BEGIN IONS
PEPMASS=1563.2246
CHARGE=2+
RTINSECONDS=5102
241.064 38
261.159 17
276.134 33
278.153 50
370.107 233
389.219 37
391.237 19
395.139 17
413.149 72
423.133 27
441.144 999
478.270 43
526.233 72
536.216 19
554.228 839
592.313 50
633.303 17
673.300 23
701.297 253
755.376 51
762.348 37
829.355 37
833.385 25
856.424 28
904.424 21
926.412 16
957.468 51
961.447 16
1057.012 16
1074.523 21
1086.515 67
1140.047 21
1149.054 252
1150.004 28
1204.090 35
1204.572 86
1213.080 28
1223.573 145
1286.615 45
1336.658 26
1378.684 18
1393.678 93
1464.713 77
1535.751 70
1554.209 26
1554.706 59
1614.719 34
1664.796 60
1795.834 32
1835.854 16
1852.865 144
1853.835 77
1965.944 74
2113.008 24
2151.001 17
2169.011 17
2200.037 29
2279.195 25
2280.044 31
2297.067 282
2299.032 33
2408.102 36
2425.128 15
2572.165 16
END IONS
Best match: C[+39.9949]PEALFQPSFLGMEAAGIHETTYNSIMK
Probability correct: 0.75
Runners-up: something else [0.25]
Fragment annotation: [(241.064, "b2+"), (261.159, "internal-LF"), (276.134, "internal-FQ"), (278.153, "y2+"), (370.107, "b3+"), (389.219, "internal-LFQ"), (391.237, "y3+"), (413.149, "a4+"), (423.133, "b4-H2O+"), (441.144, "b4+"), (478.270, "y4+"), (526.233, "a5+"), (536.216, "b5-H2O+"), (554.228, "b5+"), (592.313, "y5+"), (633.303, "internal-PSFLGM"), (673.300, "a6+"), (701.297, "b6+"), (755.376, "y6+"), (829.355, "b7+"), (856.424, "y7+"), (926.412, "b8+"), (957.468, "y8+"), (1057.012, "y19++"), (1086.515, "y9+"), (1140.047, "y21-H2O++"), (1149.054, "y21++"), (1204.572, "y22-NH3++"), (1213.080, "y22++"), (1223.573, "y10+"), (1286.615, "y23++"), (1336.658, "y11+"), (1378.684, "y25++"), (1393.678, "y12+"), (1464.713, "y13+"), (1535.751, "y14+"), (1554.209, "prec-H2O++"), (1554.706, "prec-NH3++"), (1664.796, "y15+"), (1795.834, "y16+"), (1852.865, "y17+"), (1965.944, "y18+"), (2113.008, "y19+"), (2200.037, "y20+")]

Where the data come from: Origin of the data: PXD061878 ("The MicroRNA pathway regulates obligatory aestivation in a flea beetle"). The analysed material came from Psylliodes chrysocephalus. Proteolysis was carried out with trypsin. Instrument = Q Exactive; fragmentation = HCD.